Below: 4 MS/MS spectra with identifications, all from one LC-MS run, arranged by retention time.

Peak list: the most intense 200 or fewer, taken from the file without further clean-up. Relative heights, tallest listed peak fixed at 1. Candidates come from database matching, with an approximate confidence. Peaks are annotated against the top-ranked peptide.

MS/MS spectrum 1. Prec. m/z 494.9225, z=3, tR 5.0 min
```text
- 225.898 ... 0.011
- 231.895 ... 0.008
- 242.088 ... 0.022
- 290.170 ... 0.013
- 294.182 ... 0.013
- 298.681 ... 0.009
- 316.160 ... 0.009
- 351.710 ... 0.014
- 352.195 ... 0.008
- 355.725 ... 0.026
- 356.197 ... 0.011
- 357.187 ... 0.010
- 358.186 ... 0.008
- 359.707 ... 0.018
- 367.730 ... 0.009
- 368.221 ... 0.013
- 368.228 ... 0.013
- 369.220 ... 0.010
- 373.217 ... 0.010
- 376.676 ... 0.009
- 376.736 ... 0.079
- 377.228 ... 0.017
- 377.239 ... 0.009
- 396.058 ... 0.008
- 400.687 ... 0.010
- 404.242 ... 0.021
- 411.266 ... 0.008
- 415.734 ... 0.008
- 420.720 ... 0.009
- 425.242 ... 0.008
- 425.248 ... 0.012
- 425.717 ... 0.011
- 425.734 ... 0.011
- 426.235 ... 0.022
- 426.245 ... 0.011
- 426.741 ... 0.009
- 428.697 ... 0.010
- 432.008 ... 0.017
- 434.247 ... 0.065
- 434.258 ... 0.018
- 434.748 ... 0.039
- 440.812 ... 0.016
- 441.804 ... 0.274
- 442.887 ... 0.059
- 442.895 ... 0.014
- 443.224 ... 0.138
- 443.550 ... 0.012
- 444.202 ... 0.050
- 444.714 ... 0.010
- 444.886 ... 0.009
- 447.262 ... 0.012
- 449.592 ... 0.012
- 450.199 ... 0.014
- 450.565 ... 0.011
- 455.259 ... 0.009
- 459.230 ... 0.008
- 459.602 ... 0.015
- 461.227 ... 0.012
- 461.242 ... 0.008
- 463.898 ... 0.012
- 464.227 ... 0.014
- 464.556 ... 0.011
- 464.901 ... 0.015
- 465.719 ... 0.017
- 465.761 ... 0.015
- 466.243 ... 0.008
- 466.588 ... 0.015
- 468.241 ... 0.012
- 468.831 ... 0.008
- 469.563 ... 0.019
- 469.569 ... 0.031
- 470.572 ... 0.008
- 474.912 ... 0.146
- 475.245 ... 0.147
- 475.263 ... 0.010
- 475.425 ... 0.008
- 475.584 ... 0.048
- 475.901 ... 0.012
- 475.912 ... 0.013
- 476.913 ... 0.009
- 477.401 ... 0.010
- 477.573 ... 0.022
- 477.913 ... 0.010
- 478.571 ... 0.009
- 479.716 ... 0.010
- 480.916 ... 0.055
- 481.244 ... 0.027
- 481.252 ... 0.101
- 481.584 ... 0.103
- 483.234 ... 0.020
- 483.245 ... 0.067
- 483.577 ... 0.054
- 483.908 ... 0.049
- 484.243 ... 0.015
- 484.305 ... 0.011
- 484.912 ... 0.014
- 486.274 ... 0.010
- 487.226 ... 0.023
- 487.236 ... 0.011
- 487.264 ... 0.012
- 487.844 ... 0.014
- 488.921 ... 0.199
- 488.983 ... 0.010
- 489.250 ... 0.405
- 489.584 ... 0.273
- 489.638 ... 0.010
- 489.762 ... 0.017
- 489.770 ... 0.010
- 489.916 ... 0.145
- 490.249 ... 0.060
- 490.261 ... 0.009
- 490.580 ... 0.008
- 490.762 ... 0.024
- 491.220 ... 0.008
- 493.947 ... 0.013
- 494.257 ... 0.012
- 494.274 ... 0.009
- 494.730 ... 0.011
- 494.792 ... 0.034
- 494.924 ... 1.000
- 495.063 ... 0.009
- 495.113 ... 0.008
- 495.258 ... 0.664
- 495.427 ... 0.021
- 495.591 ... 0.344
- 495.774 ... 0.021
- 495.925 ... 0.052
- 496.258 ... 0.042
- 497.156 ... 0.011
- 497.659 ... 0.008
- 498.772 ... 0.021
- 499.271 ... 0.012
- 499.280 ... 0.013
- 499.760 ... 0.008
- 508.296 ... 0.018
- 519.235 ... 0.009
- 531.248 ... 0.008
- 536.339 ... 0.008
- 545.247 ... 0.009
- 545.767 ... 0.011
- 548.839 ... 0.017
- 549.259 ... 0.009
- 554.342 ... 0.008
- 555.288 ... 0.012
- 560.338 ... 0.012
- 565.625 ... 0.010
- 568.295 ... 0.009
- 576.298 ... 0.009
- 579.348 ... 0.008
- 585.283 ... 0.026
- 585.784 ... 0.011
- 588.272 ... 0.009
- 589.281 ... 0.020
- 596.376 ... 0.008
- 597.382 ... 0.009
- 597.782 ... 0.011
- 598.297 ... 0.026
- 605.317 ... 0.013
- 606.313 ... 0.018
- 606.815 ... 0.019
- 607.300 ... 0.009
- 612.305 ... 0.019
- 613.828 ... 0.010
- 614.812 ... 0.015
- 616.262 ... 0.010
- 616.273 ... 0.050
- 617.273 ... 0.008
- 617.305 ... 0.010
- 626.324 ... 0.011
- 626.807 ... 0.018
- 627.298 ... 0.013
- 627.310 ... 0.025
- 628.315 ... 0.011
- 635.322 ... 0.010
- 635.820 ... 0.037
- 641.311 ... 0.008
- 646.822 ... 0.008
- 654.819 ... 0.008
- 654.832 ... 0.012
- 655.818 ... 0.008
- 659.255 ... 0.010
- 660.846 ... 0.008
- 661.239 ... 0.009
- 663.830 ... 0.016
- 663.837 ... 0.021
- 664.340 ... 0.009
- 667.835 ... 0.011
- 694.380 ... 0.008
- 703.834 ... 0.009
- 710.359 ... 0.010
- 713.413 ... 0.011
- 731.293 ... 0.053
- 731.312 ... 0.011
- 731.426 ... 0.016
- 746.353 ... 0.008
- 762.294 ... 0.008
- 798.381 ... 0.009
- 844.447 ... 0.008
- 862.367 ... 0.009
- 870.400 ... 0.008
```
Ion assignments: 298.68 -> y5²⁺, 376.74 -> y6²⁺ +R, 434.25 -> y7²⁺ +D, 498.77 -> y8²⁺ +E, 606.82 -> y10²⁺ +SE, 635.32 -> y11²⁺ +G, 475.91 -> y12³⁺ +R, 358.19 -> b4, 487.23 -> b5 +E, 616.27 -> b6 +E, 731.29 -> b7 +D, 444.20 -> b8²⁺ +R, 479.72 -> b9²⁺ +A, 654.83 -> b12²⁺ +PRP, 508.30 -> y4-NH3, 579.35 -> y5-NH3, 290.17 -> y5-NH3²⁺, 368.22 -> y6-NH3²⁺, 425.25 -> y7-H2O²⁺, 425.73 -> y7-NH3²⁺, 489.76 -> y8-H2O²⁺, 598.30 -> y10-NH3²⁺, 626.32 -> y11-H2O²⁺, 626.81 -> y11-NH3²⁺, 519.24 -> b10-H2O²⁺, 597.78 -> b11-NH3²⁺, 459.23 -> a5, 588.27 -> a6, 488.92 -> precursor-H2O³⁺, 489.25 -> precursor-NH3³⁺, 494.92 -> precursor³⁺, 377.24 -> y6²⁺ iso1, 434.75 -> y7²⁺ iso1, 489.58 -> precursor-NH3³⁺ iso1, 495.26 -> precursor³⁺ iso1, 495.59 -> precursor³⁺ iso2, 495.93 -> precursor³⁺ iso3, 499.27 -> y8²⁺ iso1, 617.27 -> b6 iso1, 627.31 -> y11-NH3²⁺ iso1
Top hit: GRGSEEDRAPRPR
Confidence: very strong, 99%
Share of listed intensity explained: 53% | Bond coverage: 10 of 12 | Observed mass: 1481.746 Da | Order not shown by the fragments: P10-P12

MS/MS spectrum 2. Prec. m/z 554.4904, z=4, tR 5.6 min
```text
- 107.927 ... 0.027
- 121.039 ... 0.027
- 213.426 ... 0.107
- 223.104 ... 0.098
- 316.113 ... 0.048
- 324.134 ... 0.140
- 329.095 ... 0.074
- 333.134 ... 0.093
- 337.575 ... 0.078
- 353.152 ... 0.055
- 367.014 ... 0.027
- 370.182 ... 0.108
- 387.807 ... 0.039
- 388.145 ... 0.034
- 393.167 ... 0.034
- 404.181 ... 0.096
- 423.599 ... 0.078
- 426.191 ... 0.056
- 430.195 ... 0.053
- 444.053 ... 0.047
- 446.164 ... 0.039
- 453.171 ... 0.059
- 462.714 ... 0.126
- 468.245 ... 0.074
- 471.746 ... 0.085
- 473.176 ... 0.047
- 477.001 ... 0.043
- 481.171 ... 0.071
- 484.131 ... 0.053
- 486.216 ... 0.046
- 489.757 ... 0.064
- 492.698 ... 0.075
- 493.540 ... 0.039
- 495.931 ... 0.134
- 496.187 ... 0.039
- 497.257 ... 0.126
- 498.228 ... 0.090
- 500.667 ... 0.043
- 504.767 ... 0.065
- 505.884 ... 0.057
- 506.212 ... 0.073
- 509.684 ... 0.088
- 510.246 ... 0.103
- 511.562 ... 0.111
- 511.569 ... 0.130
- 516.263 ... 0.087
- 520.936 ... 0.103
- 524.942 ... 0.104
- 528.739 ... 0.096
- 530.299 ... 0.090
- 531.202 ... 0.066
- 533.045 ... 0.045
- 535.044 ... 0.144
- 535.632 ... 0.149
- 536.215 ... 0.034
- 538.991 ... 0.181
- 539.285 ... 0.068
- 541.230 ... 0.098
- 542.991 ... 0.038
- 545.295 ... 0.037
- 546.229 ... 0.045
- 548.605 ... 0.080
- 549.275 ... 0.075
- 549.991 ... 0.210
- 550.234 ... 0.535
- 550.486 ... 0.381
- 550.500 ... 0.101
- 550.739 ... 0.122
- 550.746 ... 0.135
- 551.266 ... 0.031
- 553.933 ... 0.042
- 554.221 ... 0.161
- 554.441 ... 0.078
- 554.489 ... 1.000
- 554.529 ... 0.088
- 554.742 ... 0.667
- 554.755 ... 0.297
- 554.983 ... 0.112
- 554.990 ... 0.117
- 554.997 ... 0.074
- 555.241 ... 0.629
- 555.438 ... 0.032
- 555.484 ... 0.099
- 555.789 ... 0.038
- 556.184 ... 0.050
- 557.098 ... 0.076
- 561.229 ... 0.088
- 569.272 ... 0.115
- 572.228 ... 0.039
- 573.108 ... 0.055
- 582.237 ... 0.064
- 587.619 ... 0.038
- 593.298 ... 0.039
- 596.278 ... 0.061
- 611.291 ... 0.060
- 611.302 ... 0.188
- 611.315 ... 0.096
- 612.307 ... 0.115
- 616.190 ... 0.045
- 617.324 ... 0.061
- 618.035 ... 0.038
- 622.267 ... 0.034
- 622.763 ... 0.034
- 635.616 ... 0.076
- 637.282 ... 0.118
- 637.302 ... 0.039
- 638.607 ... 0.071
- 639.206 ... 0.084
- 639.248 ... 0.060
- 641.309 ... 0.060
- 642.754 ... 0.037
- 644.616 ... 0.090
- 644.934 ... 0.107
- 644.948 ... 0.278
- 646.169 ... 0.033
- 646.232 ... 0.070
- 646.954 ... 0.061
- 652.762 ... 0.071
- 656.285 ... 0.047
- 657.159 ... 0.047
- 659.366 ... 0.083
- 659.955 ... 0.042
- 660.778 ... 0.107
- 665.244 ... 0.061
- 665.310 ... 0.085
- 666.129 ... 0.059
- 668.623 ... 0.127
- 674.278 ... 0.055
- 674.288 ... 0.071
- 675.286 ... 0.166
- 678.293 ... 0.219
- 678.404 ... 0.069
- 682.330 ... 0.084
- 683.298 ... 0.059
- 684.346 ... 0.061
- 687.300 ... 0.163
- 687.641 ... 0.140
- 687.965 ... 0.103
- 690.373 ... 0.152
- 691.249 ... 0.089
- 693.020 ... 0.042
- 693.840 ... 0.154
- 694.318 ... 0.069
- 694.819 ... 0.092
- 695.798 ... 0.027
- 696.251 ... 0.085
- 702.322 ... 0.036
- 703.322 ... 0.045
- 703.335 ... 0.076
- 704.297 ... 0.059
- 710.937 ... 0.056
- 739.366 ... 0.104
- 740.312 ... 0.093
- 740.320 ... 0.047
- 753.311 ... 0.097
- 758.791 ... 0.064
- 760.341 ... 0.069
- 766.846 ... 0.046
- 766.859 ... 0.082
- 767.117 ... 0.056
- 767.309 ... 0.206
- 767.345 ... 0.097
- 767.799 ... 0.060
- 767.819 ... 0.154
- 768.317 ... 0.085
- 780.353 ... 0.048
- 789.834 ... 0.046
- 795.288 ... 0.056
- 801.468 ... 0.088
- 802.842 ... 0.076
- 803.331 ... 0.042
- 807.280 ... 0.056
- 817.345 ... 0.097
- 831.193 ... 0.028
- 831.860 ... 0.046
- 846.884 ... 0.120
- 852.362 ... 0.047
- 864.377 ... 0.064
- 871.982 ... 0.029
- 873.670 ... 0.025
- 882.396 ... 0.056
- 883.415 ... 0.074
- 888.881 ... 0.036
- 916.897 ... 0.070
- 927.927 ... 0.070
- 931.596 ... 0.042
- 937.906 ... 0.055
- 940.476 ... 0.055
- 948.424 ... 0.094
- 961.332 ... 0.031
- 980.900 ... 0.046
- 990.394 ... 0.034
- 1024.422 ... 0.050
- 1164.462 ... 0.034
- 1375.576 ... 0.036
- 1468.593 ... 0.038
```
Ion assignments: 497.26 -> y4, 611.30 -> y5 +N, 682.33 -> y6 +A, 739.37 -> y7 +G, 370.18 -> y7²⁺, 702.32 -> y12²⁺, 766.86 -> y13²⁺ +E, 511.57 -> y13³⁺, 324.13 -> b3 +HGE, 453.17 -> b4 +E, 674.29 -> b11²⁺, 767.31 -> b13²⁺ +EG, 802.84 -> b14²⁺ +A, 644.62 -> b17³⁺ +NGR, 687.30 -> b18³⁺ +Q, 665.31 -> y6-NH3, 426.19 -> y8-NH3²⁺, 550.75 -> y10-H2O²⁺, 937.91 -> y16-NH3²⁺, 536.22 -> b5-H2O, 665.24 -> b6-H2O, 333.13 -> b6-H2O²⁺, 758.79 -> b13-NH3²⁺, 549.99 -> precursor-H2O⁴⁺, 550.23 -> precursor-NH3⁴⁺, 550.49 -> precursor-NH3⁴⁺ iso1, 550.74 -> precursor-NH3⁴⁺ iso2, 612.31 -> y5 iso1
Top hit: HGEETEEERSYEGANGRQH
Confidence: very strong, 99%
Share of listed intensity explained: 20% | Bond coverage: 11 of 18 | Observed mass: 2213.932 Da | Order not shown by the fragments: H1-E3, T5-E6, E8-Y11, G16-R17

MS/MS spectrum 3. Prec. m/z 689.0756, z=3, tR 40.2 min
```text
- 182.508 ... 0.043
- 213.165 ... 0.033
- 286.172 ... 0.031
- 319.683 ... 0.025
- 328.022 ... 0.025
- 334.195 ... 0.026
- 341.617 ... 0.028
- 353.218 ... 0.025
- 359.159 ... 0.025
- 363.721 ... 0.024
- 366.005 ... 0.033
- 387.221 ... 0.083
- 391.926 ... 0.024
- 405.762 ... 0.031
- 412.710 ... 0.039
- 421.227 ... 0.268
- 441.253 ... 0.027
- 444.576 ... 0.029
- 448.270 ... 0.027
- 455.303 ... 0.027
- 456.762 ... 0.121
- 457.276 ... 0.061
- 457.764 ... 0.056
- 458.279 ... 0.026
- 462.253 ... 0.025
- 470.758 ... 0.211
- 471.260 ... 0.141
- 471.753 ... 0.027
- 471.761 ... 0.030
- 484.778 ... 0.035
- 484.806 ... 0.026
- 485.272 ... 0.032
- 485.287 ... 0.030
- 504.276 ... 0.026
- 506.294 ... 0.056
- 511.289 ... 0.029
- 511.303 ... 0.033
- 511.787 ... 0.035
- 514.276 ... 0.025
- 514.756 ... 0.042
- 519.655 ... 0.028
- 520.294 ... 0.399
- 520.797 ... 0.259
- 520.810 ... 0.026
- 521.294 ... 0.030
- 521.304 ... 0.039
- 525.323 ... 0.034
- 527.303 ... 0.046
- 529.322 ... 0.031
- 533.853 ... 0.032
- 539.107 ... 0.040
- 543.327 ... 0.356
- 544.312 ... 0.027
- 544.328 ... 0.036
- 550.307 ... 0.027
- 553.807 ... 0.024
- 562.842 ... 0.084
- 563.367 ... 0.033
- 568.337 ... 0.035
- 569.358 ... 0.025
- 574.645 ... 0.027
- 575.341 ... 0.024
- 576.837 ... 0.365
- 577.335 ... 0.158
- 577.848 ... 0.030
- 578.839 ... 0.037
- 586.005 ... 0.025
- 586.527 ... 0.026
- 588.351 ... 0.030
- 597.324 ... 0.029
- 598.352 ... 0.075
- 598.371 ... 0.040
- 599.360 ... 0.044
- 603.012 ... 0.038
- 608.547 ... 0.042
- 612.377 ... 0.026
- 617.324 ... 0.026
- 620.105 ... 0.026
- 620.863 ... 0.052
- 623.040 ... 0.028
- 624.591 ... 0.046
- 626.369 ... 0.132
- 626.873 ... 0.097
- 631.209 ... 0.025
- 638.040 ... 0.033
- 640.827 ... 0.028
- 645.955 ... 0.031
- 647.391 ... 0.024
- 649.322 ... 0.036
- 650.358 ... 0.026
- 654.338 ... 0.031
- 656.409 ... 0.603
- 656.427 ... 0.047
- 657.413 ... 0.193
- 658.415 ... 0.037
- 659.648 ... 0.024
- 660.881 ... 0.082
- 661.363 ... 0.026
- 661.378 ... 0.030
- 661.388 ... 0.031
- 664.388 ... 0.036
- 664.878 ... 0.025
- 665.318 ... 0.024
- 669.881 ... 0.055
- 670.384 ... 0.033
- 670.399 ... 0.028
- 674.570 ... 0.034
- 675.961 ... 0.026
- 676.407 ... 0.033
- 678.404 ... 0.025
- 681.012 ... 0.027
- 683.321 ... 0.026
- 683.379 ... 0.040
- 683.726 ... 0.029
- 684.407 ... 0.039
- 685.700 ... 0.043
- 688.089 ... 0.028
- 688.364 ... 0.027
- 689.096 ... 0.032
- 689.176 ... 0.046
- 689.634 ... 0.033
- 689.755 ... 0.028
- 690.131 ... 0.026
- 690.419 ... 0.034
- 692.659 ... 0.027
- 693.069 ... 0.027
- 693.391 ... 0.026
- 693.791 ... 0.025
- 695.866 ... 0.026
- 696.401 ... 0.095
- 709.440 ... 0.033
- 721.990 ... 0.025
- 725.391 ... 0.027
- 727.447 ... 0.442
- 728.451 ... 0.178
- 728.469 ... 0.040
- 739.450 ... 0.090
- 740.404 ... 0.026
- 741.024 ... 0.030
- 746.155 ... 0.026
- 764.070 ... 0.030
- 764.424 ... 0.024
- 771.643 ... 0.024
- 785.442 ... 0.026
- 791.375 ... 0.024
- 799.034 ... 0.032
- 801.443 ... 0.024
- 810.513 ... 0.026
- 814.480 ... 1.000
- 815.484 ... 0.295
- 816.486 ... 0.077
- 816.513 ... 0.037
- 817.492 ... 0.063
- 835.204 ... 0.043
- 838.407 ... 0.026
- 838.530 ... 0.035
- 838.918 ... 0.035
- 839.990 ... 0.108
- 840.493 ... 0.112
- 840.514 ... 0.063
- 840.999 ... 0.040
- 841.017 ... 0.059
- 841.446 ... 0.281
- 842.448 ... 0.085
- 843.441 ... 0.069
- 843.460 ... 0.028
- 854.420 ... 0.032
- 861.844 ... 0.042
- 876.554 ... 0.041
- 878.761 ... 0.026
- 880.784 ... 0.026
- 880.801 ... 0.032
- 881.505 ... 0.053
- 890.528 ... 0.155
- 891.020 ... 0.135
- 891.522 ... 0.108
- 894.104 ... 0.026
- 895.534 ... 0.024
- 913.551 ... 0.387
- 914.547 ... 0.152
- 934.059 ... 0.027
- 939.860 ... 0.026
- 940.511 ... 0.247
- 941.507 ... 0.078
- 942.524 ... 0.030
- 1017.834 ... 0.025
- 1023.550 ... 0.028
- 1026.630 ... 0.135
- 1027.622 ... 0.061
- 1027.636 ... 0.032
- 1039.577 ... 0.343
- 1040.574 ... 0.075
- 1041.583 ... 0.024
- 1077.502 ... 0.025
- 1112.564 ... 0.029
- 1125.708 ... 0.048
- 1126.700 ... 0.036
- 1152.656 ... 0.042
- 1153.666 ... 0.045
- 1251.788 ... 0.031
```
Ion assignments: 286.17 -> y3 +PIG, 387.22 -> y4 +T, 543.33 -> y5 +R, 656.41 -> y6 +I, 727.45 -> y7 +A, 814.48 -> y8 +S, 913.55 -> y9 +V, 457.28 -> y9²⁺, 1026.63 -> y10 +I, 1125.71 -> y11 +V, 485.27 -> b5, 598.35 -> b6 +L, 841.45 -> b8 +NE, 421.23 -> b8²⁺, 940.51 -> b9 +V, 470.76 -> b9²⁺, 1039.58 -> b10 +V, 520.29 -> b10²⁺, 1152.66 -> b11 +I, 576.84 -> b11²⁺, 626.37 -> b12²⁺ +V, 669.88 -> b13²⁺ +S, 839.99 -> b16²⁺ +AIR, 890.53 -> b17²⁺ +T, 525.32 -> y5-H2O, 709.44 -> y7-H2O, 895.53 -> y9-H2O, 448.27 -> y9-H2O²⁺, 412.71 -> b8-NH3²⁺, 462.25 -> b9-NH3²⁺, 511.29 -> b10-H2O²⁺, 511.79 -> b10-NH3²⁺, 660.88 -> b13-H2O²⁺, 661.36 -> b13-NH3²⁺, 696.40 -> b14-H2O²⁺, 881.51 -> b17-H2O²⁺, 471.26 -> b9²⁺ iso1, 471.76 -> b9²⁺ iso2, 520.80 -> b10²⁺ iso1, 521.29 -> b10²⁺ iso2, 544.33 -> y5 iso1, 577.34 -> b11²⁺ iso1, 599.36 -> b6 iso1, 626.87 -> b12²⁺ iso1, 657.41 -> y6 iso1, 658.42 -> y6 iso2, 661.38 -> b13-H2O²⁺ iso1, 661.39 -> b13-H2O²⁺ iso1, 670.38 -> b13²⁺ iso1, 728.45 -> y7 iso1, 815.48 -> y8 iso1, 816.49 -> y8 iso2, 817.49 -> y8 iso3, 840.49 -> b16²⁺ iso1, 841.00 -> b16²⁺ iso2, 842.45 -> b8 iso1, 914.55 -> y9 iso1, 941.51 -> b9 iso1, 1027.64 -> y10 iso1, 1040.57 -> b10 iso1, 1041.58 -> b10 iso2, 1153.67 -> b11 iso1
Top hit: ASKPTLNEVVIVSAIRTPIG
Confidence: very strong, 99%
Share of listed intensity explained: 65% | Bond coverage: 12 of 19 | Observed mass: 2064.205 Da | Order not shown by the fragments: A1-T5, N7-E8, P18-G20

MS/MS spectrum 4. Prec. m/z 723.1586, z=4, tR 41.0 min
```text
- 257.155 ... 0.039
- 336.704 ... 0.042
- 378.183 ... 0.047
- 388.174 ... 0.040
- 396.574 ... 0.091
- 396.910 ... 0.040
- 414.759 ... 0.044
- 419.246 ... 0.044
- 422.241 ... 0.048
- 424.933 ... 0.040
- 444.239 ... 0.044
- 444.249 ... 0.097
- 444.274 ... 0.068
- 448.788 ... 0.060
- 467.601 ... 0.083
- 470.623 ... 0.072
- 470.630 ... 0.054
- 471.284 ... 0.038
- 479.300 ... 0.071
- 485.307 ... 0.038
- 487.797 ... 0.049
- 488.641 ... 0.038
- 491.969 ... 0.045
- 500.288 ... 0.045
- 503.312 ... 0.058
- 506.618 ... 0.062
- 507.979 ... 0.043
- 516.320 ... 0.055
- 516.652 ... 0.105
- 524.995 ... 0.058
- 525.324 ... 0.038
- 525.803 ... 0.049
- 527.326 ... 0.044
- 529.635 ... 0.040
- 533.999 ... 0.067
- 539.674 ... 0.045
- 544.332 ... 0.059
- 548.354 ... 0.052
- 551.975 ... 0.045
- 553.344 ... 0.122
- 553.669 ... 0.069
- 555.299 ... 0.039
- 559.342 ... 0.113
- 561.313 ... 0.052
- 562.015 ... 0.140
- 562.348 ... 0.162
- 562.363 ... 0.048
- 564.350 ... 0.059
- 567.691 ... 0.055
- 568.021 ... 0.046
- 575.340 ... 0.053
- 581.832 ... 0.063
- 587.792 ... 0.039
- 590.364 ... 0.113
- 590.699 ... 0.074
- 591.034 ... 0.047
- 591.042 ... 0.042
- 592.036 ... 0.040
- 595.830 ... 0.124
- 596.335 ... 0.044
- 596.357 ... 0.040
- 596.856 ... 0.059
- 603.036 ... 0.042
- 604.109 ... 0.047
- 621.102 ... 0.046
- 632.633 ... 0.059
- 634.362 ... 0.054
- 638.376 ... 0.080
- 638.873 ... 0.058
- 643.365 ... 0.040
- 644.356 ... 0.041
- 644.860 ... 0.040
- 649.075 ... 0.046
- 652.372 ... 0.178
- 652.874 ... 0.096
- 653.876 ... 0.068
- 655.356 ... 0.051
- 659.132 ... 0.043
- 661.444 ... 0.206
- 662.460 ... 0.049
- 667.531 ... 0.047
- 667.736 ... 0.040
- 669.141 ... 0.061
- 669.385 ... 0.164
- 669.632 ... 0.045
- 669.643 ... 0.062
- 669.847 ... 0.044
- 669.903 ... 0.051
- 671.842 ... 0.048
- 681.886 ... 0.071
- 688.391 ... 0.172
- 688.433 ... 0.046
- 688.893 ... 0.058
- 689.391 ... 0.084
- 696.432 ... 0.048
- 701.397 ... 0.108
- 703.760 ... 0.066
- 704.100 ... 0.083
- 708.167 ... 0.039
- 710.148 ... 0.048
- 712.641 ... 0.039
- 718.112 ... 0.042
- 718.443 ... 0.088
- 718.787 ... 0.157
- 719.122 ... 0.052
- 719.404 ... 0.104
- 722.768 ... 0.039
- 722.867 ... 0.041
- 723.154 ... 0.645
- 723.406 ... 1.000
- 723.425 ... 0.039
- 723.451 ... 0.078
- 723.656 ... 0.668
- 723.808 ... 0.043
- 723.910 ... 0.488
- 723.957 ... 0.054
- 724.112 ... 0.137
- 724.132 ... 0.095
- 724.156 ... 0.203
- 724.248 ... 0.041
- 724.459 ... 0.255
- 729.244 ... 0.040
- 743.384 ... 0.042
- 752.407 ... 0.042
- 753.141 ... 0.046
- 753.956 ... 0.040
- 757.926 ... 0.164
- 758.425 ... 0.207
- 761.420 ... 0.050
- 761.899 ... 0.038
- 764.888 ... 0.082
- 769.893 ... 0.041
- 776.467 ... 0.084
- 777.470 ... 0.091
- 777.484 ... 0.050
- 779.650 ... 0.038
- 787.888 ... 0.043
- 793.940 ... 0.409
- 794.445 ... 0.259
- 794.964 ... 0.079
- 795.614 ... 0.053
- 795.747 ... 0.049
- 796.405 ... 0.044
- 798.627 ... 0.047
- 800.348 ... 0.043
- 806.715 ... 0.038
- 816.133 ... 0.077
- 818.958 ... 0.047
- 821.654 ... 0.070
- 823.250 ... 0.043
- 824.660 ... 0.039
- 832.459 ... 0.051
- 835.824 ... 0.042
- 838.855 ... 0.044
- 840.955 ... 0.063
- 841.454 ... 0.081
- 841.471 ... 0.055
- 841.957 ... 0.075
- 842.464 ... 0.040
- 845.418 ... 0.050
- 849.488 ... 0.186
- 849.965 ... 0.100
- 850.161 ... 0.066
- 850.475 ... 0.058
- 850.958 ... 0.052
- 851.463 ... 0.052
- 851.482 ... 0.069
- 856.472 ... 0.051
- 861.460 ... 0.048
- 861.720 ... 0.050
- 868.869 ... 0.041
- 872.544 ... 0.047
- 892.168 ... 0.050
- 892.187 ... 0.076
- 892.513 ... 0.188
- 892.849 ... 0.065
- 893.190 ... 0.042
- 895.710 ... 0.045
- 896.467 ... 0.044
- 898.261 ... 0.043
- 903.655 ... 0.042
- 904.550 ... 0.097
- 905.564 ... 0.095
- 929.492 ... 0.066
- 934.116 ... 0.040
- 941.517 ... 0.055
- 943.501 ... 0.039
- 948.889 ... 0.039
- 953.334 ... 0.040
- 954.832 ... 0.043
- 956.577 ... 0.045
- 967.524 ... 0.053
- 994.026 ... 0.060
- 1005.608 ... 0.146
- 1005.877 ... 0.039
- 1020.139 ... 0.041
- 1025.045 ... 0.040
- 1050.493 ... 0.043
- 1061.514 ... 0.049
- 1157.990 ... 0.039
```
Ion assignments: 548.35 -> y4, 661.44 -> y5 +L, 776.47 -> y6 +D, 904.55 -> y7 +K, 1005.61 -> y8 +T, 503.31 -> y8²⁺, 596.36 -> y9²⁺ +W, 688.39 -> y11²⁺ +PS, 793.94 -> y13²⁺ +PN, 529.64 -> y13³⁺, 967.52 -> y16²⁺ +YAL, 1025.05 -> y17²⁺ +D, 816.13 -> y20³⁺ +IRK, 669.14 -> y22⁴⁺ +KV, 701.40 -> y23⁴⁺ +E, 444.25 -> b4, 595.83 -> b10²⁺, 652.37 -> b11²⁺ +L, 467.60 -> b12³⁺ +P, 757.93 -> b13²⁺ +N, 849.97 -> b15²⁺ +PS, 444.27 -> y7-NH3²⁺, 841.47 -> y14-H2O²⁺, 643.37 -> b11-H2O²⁺, 840.96 -> b15-H2O²⁺, 841.45 -> b15-NH3²⁺, 723.15 -> precursor⁴⁺, 422.24 -> int(LPNP), 596.34 -> b10²⁺ iso1, 596.86 -> y9²⁺ iso1, 652.87 -> b11²⁺ iso1, 688.89 -> y11²⁺ iso1, 689.39 -> y11²⁺ iso2, 723.41 -> precursor⁴⁺ iso1, 723.66 -> precursor⁴⁺ iso2, 723.91 -> precursor⁴⁺ iso3, 758.43 -> b13²⁺ iso1, 794.45 -> y13²⁺ iso1, 841.96 -> b15-NH3²⁺ iso1, 842.46 -> b15-NH3²⁺ iso2
Top hit: SEKVIRKDYALPNPSWTKDLRLLF
Confidence: very strong, 99%
Share of listed intensity explained: 40% | Bond coverage: 15 of 23 | Observed mass: 2888.605 Da | Order not shown by the fragments: K3-V4, I5-K7, Y9-A10, P14-S15, R21-F24

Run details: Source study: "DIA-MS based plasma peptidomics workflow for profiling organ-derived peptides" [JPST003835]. The sample is from Mus musculus. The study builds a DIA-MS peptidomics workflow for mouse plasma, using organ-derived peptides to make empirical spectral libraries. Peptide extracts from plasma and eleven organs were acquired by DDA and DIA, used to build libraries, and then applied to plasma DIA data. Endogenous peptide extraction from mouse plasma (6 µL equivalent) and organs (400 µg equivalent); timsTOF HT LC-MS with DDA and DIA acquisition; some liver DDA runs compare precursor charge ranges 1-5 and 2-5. Sample details: material: cerebellum; extract: endogenous peptide extract. No enzymatic digestion preceded the measurement of these peptides. Note that the instrument was timsTOF HT.